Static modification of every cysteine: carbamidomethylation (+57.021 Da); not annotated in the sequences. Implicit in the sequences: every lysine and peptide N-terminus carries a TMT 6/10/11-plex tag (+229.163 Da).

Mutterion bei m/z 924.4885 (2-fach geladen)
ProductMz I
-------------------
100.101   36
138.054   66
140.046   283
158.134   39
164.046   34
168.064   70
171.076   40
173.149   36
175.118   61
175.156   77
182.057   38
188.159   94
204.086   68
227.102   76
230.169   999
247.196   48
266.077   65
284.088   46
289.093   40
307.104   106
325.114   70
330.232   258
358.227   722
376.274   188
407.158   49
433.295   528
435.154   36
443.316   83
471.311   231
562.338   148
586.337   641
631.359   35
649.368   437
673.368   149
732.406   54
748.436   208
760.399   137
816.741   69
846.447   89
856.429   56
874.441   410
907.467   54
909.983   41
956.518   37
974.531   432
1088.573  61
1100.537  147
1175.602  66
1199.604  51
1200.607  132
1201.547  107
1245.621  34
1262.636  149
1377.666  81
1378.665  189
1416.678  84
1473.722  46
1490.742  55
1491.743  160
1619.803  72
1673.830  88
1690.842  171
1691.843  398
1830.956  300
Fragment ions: [(230.169, "intact tag"), (358.227, "b1"), (586.337, "b3"), (433.295, "y2"), (649.368, "y4"), (974.531, "y7"), (874.441, "b6"), (330.232, "a1"), (471.311, "b2"), (748.436, "y5"), (376.274, "y1"), (673.368, "b4"), (1262.636, "y10"), (562.338, "y3"), (1100.537, "b8"), (760.399, "b5"), (846.447, "a6"), (443.316, "a2"), (1377.666, "y11"), (227.102, "internal PE"), (1175.602, "y9"), (1088.573, "y8"), (856.429, "b6-H2O"), (1490.742, "y12"), (732.406, "a5"), (1199.604, "b9"), (1473.722, "y12-NH3"), (956.518, "y7-H2O"), (631.359, "y4-H2O"), (1245.621, "y10-NH3")]
Likeliest peptide: QIDSSNPEVSEGK
Estimated confidence: 99%
Elemental formula: C72[13C]8H132N18[15N]2O29
Calculated mass: 1846.9678 Da
Backbone bonds with an ion: 11 of 12
Organism: Nematostella vectensis
Measured neutral mass: 1846.962 Da
Order not fixed by the main ion series: P7-E8

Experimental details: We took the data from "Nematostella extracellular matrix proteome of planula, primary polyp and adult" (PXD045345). The sample was obtained from Nematostella vectensis. Experimental condition: material: decellularized mesoglea (extracellular matrix). The protein sample was treated with trypsin for digestion. Instrument of acquisition: Q Exactive.